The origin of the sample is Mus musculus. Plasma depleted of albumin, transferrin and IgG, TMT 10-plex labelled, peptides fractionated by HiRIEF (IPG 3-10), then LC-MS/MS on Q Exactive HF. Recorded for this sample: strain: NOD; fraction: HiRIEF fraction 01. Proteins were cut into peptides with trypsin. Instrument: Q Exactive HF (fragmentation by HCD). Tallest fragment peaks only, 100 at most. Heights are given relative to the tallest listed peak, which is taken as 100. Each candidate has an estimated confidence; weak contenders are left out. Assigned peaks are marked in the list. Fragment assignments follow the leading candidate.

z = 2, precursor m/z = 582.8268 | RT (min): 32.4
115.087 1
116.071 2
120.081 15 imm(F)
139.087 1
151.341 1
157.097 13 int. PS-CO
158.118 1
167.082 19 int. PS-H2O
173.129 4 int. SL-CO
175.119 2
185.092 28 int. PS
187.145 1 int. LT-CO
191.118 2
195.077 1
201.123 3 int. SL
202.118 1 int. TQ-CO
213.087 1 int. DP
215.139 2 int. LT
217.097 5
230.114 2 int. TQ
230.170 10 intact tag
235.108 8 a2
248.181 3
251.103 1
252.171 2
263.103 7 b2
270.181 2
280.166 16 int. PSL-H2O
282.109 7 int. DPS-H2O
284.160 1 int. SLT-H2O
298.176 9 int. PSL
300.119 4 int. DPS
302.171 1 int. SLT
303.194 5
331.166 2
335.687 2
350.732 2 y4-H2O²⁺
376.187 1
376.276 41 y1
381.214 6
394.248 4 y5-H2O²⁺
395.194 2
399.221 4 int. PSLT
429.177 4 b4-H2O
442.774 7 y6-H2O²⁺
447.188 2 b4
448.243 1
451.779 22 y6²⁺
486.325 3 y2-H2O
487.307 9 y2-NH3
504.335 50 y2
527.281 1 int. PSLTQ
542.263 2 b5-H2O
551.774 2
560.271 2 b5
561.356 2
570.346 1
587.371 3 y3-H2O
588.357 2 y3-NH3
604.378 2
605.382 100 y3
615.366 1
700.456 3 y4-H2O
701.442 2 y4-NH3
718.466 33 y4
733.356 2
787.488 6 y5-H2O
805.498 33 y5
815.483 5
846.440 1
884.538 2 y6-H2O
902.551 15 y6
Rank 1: FDPSLTQK[TMT6plex] [0.99]
Chemical formula: C50[13C]4H86N11[15N]O16; Matched intensity: 90%; From protein: Alpha-2-antiplasmin (Serpinf2, Q61247); Protein positions: 245-252; Residues the ladder does not order: F1-D2